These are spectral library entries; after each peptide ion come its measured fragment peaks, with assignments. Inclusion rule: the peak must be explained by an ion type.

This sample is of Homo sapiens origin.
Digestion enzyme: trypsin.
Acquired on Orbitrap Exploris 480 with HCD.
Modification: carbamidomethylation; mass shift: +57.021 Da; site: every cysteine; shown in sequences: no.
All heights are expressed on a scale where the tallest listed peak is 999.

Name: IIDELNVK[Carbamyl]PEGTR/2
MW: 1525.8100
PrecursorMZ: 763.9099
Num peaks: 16
199.180 500 a2
227.174 253 b2
333.187 109 y3
342.203 144 b3
358.160 245 int(IDE)
471.243 369 b4
559.281 999 y5
730.383 490 y6
755.391 175 precursor-NH3^2+
797.441 131 b7
926.467 174 y8-NH3
943.492 540 y8
1056.577 198 y9
1185.616 107 y10
1283.618 247 y11-NH3
1300.642 316 y11
How sure: 90%